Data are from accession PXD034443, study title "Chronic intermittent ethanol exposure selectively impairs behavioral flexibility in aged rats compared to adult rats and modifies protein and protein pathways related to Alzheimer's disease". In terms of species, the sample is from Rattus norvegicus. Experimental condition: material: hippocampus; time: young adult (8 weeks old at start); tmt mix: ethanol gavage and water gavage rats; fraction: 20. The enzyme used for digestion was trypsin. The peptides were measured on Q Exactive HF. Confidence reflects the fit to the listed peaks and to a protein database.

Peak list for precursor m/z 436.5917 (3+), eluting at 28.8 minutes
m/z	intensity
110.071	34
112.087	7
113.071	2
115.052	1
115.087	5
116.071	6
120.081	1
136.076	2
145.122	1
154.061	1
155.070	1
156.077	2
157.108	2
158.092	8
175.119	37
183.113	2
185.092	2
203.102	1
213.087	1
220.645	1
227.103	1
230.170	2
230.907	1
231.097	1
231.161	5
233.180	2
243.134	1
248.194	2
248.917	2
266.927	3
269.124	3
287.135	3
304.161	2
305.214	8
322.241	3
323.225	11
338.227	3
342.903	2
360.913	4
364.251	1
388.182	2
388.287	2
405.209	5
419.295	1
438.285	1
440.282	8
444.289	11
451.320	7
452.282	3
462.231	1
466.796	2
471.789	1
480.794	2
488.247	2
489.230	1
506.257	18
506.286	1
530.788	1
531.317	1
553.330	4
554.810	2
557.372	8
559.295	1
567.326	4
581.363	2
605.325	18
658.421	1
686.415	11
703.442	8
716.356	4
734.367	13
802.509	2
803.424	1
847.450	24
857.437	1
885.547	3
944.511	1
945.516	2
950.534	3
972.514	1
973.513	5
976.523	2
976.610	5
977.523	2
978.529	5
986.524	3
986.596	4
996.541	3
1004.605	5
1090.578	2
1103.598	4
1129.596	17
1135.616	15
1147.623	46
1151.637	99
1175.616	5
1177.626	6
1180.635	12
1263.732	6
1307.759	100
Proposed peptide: (+304.21)-RLEVTTER (0.99)
Modified residues: a TMTpro tag on the N-terminus
Intensity explained: 44%
Backbone bonds with an ion: 7 of 7
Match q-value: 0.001
Protein match: Tenascin-R (Tnr, Q05546)
Taxon: Rattus norvegicus
Neutral mass: 1306.753 Da
Specificity: one end was not made by the enzyme
Residues the ladder does not order: none
Peak assignments:
1307.759: parent
175.119: y1
847.450: y7
605.325: y5
506.257: y4
734.367: y6
686.415: b3-NH3
557.372: b2-NH3
703.442: b3
305.214: tag ion
158.092: y1-NH3
112.087: Imm-R-NH3
405.209: y3
1004.605: b6
231.161: b1++
976.610: a6
567.326: b7++
986.596: b6-H2O
716.356: y6-H2O
287.135: y2-NH3
452.282: b5++
885.547: b5-H2O
802.509: b4
304.161: y2
388.182: y3-NH3
488.247: y4-H2O
157.108: y1-H2O
489.230: y4-NH3